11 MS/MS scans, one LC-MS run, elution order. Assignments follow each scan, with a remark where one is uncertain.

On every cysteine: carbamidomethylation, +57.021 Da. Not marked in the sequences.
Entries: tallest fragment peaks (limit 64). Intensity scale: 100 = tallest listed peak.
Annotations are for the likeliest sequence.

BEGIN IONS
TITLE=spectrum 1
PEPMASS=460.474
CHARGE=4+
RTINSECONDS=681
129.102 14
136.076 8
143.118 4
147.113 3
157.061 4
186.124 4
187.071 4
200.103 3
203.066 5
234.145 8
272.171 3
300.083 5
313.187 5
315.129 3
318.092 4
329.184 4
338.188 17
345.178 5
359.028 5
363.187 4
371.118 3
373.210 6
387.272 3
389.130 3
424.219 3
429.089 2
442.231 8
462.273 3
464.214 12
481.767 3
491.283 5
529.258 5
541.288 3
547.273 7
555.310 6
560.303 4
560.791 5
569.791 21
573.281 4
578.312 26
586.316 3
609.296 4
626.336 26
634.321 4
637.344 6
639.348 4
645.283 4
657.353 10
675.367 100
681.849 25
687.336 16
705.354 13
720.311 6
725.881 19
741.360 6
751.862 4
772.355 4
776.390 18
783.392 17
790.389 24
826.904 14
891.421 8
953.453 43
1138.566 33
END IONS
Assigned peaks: y1-H2O (129.10) | immonium Y (136.08) | y1 (147.11) | int GK (186.12) | b2 (187.07) | int AQ (200.10) | int N(deam)S (203.07) | y2 (234.15) | int N(deam)SD-H2O (300.08) | int AQL (313.19) | int DAQ (315.13) | int N(deam)SD (318.09) | y6-H2O++ (329.18) | y6++ (338.19) | y3-H2O (345.18) | y3 (363.19) | b4-H2O (371.12) | b4 (389.13) | int PSKE (442.23) | int LGKY (462.27) | int GKYD (464.21) | y4 (491.28) | int PSKES (529.26) | y5-H2O (560.30) | y10-H2O++ (560.79) | y10++ (569.79) | y5 (578.31) | y11++ (626.34) | y6-H2O (657.35) | y6 (675.37) | y12-NH3++ (681.85) | y13++ (725.88) | y14++ (783.39) | y7 (790.39) | y15++ (826.90) | y8 (953.45) | y10 (1138.57)
Suggested sequence: AN(deam)SDAQLGKYDPSKESK, probability 90%
Explained intensity: 77%
Protein match: Fructose-bisphosphate aldolase (PPAR00522_LOCUS4779, A0A7S0USX9)
Residues: 191-207

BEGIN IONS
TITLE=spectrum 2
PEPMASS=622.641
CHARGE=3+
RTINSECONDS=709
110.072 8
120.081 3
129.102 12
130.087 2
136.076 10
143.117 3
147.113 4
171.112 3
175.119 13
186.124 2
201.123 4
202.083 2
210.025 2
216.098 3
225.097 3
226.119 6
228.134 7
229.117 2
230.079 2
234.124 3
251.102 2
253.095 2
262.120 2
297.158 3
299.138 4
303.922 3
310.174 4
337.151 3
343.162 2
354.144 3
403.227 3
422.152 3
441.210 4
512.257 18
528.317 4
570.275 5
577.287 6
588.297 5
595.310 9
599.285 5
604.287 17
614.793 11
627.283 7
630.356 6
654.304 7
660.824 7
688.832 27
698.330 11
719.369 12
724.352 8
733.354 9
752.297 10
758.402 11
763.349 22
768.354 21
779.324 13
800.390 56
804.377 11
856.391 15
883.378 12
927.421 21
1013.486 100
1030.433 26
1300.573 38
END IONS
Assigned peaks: immonium H (110.07) | a2 (143.12) | b2 (171.11) | y1 (175.12) | b3 (228.13) | int PQSQ (441.21) | y4 (512.26) | y5 (627.28) | y15++ (763.35) | y8 (856.39) | y9 (927.42) | y13 (1300.57)
Suggested sequence: AVGLPQSQASASAADAHER, probability 99%
Explained intensity: 24%
Protein match: Splicing factor U2af large subunit (PPAR00522_LOCUS7038, A0A7S0USS5)
Residues: 267-285

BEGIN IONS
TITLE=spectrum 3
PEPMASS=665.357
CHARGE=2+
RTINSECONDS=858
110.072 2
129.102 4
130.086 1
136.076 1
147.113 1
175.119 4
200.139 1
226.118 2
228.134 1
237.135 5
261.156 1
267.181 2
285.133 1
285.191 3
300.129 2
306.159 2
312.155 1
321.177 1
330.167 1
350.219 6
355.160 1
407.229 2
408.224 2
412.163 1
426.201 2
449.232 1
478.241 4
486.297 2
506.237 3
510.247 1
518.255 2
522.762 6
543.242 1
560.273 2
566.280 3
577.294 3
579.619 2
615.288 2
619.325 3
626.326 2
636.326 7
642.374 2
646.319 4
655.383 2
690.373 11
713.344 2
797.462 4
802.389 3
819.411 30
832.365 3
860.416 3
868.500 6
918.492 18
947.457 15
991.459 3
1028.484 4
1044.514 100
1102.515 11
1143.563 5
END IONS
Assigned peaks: y1 (175.12) | int PQ (226.12) | b3-H2O (267.18) | b3 (285.19) | y2 (306.16) | int PQE (355.16) | int PQEA (426.20) | y4 (506.24) | y9++ (522.76) | y5 (619.33) | y6 (690.37) | y7-NH3 (802.39) | y7 (819.41) | y8 (947.46) | y9 (1044.51) | y10 (1143.56)
Suggested sequence: GKVPQEAIAEMR via the M+1 peak, probability 99%
Explained intensity: 59%
Protein match: leucine--tRNA ligase (PPAR00522_LOCUS6220, A0A7S0UUZ6)
Residues: 659-670

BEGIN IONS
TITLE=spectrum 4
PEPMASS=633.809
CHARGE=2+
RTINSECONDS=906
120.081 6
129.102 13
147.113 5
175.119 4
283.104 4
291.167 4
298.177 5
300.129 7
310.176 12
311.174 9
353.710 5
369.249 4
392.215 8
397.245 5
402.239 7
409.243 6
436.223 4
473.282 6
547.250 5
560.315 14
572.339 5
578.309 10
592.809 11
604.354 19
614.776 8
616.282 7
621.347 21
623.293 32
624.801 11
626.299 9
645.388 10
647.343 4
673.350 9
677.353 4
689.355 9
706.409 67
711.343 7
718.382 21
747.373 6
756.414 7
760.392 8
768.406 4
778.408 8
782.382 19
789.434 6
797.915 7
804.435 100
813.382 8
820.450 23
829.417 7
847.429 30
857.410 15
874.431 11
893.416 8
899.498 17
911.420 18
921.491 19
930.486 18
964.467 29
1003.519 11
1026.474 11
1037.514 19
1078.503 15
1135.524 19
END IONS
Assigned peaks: immonium F (120.08) | y1 (175.12) | b3-NH3 (283.10) | b3 (300.13) | y3 (402.24) | y4 (473.28) | y5 (560.32) | p-H2O++ (623.29) | y7 (804.44) | y8 (964.47) | y9 (1078.50) | y10 (1135.52)
Suggested sequence: QGNCPFSAVQR via the M+3 peak, probability 90%
Explained intensity: 29%
Protein match: VHS domain-containing protein (PPAR00522_LOCUS4431, A0A7S0YBW1)
Residues: 277-287

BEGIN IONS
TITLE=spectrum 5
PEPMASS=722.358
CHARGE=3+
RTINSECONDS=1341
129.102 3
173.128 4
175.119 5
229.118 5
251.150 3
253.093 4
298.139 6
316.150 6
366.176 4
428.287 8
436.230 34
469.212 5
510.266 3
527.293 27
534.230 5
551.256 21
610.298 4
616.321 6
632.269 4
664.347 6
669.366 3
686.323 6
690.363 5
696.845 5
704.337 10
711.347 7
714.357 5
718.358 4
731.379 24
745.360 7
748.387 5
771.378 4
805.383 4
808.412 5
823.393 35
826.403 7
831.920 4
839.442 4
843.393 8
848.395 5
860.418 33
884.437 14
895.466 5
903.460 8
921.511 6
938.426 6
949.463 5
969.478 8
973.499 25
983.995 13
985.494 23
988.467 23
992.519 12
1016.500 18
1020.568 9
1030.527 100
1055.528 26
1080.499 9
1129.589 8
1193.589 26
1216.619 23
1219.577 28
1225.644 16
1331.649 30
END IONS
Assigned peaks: a2 (173.13) | y1 (175.12) | y5-NH3 (510.27) | y5 (527.29) | y11++ (610.30) | y6 (664.35) | y8 (884.44) | y9 (985.49) | y11 (1219.58)
Suggested sequence: VTPDQQYIYATGYHPPSAR via the M+1 peak, probability 85%
Explained intensity: 14%
Protein match: NUC153 domain-containing protein (PPAR00522_LOCUS14246, A0A7S0V3K7)
Residues: 61-79

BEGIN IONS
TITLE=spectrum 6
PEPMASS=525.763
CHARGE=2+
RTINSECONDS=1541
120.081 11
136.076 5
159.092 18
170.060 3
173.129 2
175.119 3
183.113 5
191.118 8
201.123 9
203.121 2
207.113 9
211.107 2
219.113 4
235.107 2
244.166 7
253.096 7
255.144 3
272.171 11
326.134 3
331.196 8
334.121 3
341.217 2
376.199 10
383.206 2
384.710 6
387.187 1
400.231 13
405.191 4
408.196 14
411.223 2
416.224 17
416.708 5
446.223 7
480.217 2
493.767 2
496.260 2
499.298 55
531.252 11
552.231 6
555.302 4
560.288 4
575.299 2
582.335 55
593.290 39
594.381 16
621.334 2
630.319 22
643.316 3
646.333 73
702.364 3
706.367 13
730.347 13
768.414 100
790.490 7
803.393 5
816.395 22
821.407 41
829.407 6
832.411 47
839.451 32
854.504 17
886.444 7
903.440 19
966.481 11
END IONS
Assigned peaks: immonium F (120.08) | a2 (201.12) | b2-H2O (211.11) | y2 (244.17) | b3-H2O (326.13) | y3 (331.20) | y4 (446.22) | y5 (593.29) | y6 (706.37) | y7-H2O (803.39) | y7 (821.41) | y8-NH3 (903.44)
Suggested sequence: EVDLFDSPK via the M+1 peak, probability 99%
Explained intensity: 19%
Protein match: PCI domain-containing protein (PPAR00522_LOCUS5619, A0A7S0UQS6)
Residues: 391-399

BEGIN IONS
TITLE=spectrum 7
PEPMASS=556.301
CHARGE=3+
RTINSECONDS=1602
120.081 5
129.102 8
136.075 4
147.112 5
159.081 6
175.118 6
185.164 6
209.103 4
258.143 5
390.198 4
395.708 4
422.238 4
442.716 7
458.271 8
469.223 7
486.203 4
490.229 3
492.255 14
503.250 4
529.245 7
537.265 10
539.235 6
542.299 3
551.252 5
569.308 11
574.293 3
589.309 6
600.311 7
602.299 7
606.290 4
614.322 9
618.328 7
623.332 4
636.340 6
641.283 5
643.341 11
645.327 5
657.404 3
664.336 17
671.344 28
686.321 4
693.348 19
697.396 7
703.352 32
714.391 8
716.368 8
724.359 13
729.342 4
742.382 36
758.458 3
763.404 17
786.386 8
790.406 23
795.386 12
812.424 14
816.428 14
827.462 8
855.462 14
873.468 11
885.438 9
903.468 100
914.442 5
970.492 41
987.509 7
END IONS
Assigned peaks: y1-H2O (129.10) | immonium Y (136.08) | y1 (147.11) | a3 (258.14) | y7++ (395.71) | b5 (551.25) | y11-NH3++ (618.33) | a6 (636.34) | b6 (664.34) | y6 (693.35) | b7 (763.40) | y7 (790.41)
Suggested sequence: DGLQHLVIPPGQTYK via the M+1 peak, probability 80%

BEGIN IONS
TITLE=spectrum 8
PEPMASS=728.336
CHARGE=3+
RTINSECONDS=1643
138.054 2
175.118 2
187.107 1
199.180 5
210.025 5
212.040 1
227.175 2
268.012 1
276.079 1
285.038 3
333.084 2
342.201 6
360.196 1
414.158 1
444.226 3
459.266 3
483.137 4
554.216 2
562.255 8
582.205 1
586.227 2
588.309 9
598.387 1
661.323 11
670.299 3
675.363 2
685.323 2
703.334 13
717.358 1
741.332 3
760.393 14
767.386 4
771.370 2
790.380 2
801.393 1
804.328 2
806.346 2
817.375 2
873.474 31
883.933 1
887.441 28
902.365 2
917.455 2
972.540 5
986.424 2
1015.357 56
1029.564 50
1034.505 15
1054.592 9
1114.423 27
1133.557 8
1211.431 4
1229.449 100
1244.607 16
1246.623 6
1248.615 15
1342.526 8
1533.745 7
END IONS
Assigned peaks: y8++ (444.23) | b6-CH4SO (586.23) | y6 (675.36) | y14++ (767.39) | y7 (790.38) | y8 (887.44) | b10-CH4SO (986.42) | y9 (1034.51) | y10 (1133.56) | y11 (1248.62) | y14 (1533.75)
Suggested sequence: AM(ox)GCDVTAIDVFPDKEAEAK, probability 90%
Explained intensity: 17%
Protein match: Enoyl reductase (ER) domain-containing protein (PPAR00522_LOCUS15430, A0A7S0VAU5)
Residues: 270-289

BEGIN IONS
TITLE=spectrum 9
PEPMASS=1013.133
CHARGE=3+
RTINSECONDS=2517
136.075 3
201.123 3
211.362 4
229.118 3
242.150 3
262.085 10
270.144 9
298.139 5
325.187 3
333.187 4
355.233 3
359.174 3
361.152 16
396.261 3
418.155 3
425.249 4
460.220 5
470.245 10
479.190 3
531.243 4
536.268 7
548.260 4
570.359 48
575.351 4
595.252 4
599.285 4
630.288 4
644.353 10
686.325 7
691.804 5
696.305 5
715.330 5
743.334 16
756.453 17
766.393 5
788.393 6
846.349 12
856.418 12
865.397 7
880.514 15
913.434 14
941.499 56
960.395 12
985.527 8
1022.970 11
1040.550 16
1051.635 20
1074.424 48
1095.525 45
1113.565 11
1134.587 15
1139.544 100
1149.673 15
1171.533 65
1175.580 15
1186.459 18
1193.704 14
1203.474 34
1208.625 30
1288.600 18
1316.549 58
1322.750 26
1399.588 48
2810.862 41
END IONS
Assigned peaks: immonium Y (136.08) | b2 (262.09) | b3 (361.15) | b4 (460.22) | y6 (570.36) | y12++ (575.35) | y10 (880.51) | y19++ (1022.97) | y22-CH4SO++ (1139.54) | y22++ (1171.53) | y24++ (1288.60)
Suggested sequence: TCVVYAPAEWCDM(ox)DGDRLPGGVPGLGVK via the M+2 peak, probability 85%; alternatively TCVVYAPAEW(ox)CDMDGDRLPGGVPGLGVK via the M+2 peak, probability 5%
The doubt is over which residue is modified.
Explained intensity: 28%

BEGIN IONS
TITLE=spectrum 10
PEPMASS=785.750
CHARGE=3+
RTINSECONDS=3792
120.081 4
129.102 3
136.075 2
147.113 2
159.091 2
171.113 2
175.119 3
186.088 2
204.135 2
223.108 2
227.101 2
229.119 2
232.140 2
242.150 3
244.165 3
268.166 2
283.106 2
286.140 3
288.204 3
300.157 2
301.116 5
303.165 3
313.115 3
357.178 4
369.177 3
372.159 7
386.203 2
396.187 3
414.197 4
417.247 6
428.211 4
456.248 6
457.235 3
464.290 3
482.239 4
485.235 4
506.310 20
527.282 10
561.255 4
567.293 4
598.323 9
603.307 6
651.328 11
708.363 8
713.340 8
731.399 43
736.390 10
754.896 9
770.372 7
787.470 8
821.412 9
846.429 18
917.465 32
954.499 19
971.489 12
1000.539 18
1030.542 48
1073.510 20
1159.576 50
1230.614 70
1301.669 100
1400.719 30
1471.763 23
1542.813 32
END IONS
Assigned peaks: int VA (171.11) | y1 (175.12) | int GQ (186.09) | b2 (229.12) | int QL (242.15) | b3 (286.14) | y2 (288.20) | int LAD (300.16) | int N(deam)GQ (301.12) | int ADVA (357.18) | a4 (386.20) | b4-H2O (396.19) | b4 (414.20) | y3 (417.25) | int QLAD (428.21) | b5 (527.28) | b6 (598.32) | y5 (603.31) | y12++ (651.33) | b7 (713.34) | y6 (731.40) | y14++ (736.39) | y7 (846.43) | y8 (917.47) | b10 (954.50) | y9 (1030.54) | y10 (1159.58) | y11 (1230.61) | y12 (1301.67) | y13 (1400.72) | y14 (1471.76) | y15 (1542.81)
Suggested sequence: LN(deam)GQLADVAAVAAELADKADELR via the M+1 peak, probability 90%
Explained intensity: 76%
Protein match: Tetratricopeptide SHNi-TPR domain-containing protein (PPAR00522_LOCUS1157, A0A7S0Y9U9)
Residues: 144-166

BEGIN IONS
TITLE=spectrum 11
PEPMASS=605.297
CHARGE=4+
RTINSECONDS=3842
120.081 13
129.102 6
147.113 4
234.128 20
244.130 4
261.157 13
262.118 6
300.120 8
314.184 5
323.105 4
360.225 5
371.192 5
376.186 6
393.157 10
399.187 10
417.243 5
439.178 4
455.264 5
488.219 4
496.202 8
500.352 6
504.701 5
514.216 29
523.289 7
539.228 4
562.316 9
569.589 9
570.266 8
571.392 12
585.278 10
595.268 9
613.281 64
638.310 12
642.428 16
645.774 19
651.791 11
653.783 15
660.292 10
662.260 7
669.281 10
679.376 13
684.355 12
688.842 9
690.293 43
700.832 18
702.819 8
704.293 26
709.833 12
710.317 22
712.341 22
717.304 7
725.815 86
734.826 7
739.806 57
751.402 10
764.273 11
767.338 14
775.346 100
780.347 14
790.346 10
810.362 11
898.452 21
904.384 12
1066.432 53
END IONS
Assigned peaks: immonium F (120.08) | y1-H2O (129.10) | y1 (147.11) | y2-NH3 (244.13) | y2 (261.16) | int PSD (300.12) | y3 (360.23) | a4 (371.19) | b4 (399.19) | int PPFL (455.26) | int PSDVD (514.22) | y4 (523.29) | b6-H2O (595.27) | b6 (613.28) | y5 (662.26) | a7 (684.36) | y11++ (688.84) | b7 (712.34) | y6 (775.35)
Suggested sequence: VPSDVDVVCAPPFLFLDYVNK plus an aluminium ion in place of three protons (+23.958 Da), site not determined, probability 90%
Protein match: Plastid triose phosphate isomerase (A6XGS7)
Residues: 66-86

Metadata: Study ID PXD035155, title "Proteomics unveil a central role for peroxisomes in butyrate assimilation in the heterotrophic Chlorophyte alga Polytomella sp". Source species: Polytomella sp. SAG 198.80. The sample was digested using trypsin. Spectrometer: Q Exactive HF.